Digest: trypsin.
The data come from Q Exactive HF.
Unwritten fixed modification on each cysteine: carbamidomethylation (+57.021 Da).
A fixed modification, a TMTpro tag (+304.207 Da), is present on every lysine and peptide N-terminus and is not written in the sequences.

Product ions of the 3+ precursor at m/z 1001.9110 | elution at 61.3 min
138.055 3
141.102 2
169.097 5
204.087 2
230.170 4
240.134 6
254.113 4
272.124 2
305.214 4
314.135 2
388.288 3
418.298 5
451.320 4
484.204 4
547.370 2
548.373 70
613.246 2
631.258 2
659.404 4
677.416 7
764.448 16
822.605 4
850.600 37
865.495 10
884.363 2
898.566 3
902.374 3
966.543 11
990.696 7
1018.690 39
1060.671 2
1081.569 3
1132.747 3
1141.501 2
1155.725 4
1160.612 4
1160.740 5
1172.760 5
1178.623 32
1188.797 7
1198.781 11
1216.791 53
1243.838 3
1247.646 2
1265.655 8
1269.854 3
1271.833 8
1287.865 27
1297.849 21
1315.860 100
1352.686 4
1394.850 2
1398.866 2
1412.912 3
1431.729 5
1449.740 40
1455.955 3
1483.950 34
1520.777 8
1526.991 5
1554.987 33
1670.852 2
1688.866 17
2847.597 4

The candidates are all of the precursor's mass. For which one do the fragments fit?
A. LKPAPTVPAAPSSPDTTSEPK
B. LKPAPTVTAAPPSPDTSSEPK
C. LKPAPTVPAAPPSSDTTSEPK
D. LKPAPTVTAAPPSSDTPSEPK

Chosen: A (LKPAPTVPAAPSSPDTTSEPK). The matched b and y ions number 21 for A, 10 for B, 19 for C and 10 for D.

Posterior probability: 99%
Annotated peaks:
m/z 1315.86: b7+
m/z 548.37: y2+
m/z 1216.79: b6+
m/z 1449.74: y11+
m/z 1018.69: b4+
m/z 850.60: b2+
m/z 1483.95: b9+
m/z 1554.99: b10+
m/z 1178.62: y8+
m/z 1287.87: a7+
m/z 1297.85: b7-H2O+
m/z 1688.87: y14+
m/z 764.45: y4+
m/z 966.54: y6+
m/z 1198.78: b6-H2O+
m/z 865.50: y5+
m/z 1520.78: y12+
m/z 1265.66: y9+
m/z 677.42: y3+
m/z 1188.80: a6+
m/z 990.70: a4+
m/z 240.13: internal PAA
m/z 169.10: internal PA
m/z 418.30: b1+
m/z 1526.99: a10+
m/z 1431.73: y11-H2O+
m/z 451.32: y1+
m/z 305.21: cleaved tag
m/z 484.20: internal PSSPD
m/z 822.61: a2+
m/z 1352.69: y10+
m/z 1160.61: y8-H2O+
m/z 659.40: y3-H2O+
m/z 254.11: internal PSS-H2O
m/z 1412.91: b8+
m/z 1081.57: y7+
m/z 1455.96: a9+
m/z 141.10: internal PA-CO
m/z 631.26: internal PDTTSE
m/z 1247.65: y9-H2O+
m/z 314.14: internal PDT
m/z 272.12: internal PSS
m/z 1670.85: y14-H2O+